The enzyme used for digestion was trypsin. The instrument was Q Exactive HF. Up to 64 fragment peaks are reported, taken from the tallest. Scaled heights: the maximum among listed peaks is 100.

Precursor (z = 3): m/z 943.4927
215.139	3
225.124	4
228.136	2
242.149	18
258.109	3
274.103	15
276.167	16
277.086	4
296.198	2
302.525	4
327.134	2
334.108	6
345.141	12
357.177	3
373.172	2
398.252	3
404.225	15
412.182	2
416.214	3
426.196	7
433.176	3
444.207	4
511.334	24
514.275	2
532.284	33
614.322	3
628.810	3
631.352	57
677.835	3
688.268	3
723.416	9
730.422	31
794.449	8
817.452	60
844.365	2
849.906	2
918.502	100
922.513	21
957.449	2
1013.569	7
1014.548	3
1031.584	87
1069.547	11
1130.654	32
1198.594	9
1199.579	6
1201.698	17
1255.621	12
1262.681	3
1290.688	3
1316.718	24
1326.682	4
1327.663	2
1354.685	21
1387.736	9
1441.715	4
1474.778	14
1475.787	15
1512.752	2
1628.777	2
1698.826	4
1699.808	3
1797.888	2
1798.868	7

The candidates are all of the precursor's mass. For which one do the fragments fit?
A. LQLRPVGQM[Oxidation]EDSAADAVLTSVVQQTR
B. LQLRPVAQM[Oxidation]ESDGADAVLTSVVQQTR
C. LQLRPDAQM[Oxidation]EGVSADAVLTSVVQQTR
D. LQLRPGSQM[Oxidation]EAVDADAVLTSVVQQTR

C, which is LQLRPDAQM[Oxidation]EGVSADAVLTSVVQQTR.

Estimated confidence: secure
Peak labels:
y8	918.50
y9	1031.58
y7	817.45
y5	631.35
y4	532.28
y10	1130.65
y6	730.42
b4	511.33
y12	1316.72
b8	922.51
b12	1354.69
b2	242.15
y11	1201.70
y2	276.17
y3	404.23
internal-SAD	274.10
y14 isotope	1475.79
y14	1474.78
internal-SADA	345.14
b11	1255.62
b9	1069.55
b6	723.42
y13	1387.74
b10	1198.59
b7	794.45
y9-H2O	1013.57
internal-M[Oxidation]EG	334.11
a12	1326.68
b13	1441.72
internal-M[Oxidation]E	277.09
b2-NH3	225.12
b16	1698.83
b12++	677.84
internal-QLR	398.25
b12-CH4SO	1290.69
internal-LT	215.14
y5-NH3	614.32
internal-ADA	258.11
y9-NH3	1014.55
internal-M[Oxidation]EGV	433.18
internal-ADAV	357.18
b14	1512.75
y4-H2O	514.28
internal-PDAQ	412.18
b25++	1327.66
b17	1797.89
internal-VQ	228.14
internal-EGVS	373.17
b16++	849.91